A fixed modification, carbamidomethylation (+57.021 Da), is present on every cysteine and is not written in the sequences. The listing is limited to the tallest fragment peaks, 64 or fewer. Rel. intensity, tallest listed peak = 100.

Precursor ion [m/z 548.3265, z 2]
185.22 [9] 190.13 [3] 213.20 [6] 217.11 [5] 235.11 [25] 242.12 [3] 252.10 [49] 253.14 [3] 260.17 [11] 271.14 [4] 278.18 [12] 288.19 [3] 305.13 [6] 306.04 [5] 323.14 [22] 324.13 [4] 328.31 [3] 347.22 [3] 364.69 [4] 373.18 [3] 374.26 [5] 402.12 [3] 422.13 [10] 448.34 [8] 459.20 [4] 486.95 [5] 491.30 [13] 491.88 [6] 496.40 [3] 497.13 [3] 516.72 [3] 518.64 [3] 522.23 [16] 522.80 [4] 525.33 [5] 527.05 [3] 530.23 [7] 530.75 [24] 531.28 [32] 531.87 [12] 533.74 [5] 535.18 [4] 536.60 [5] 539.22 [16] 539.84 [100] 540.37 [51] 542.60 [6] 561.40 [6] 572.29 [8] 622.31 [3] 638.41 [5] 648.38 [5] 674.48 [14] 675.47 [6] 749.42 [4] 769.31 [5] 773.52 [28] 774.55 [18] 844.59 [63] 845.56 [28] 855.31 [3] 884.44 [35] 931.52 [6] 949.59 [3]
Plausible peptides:
  NHAVLLTSLK (prob. 99%)
Share of listed intensity explained: 44% | Bond coverage: 9 of 9 | Protein: AP-1 complex subunit gamma (AB1Y20_000295, A0AB34K4Y2) | Location: 185-194 | Species: Prymnesium parvum | Order not fixed by the main ion series: none
What each peak is: 260.17: y2 | 347.22: y3 | 448.34: y4 | 561.40: y5 | 674.48: y6 | 773.52: y7 | 844.59: y8 | 491.30: y9^2+ | 252.10: b2 | 323.14: b3 | 422.13: b4 | 648.38: b6 | 749.42: b7 | 949.59: b9 | 235.11: b2-17 | 305.13: b3-18 | 931.52: b9-18 | 539.22: parent-18^2+ | 675.47: y6 13C | 774.55: y7 13C | 845.56: y8 13C

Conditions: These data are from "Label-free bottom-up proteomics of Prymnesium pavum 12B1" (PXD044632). The biological source of the sample is Prymnesium parvum. The peptides come from proteins digested with trypsin. Instrument = Orbitrap Fusion; fragmentation = CID. Fragments were measured at unit resolution, so match them within 0.5 m/z.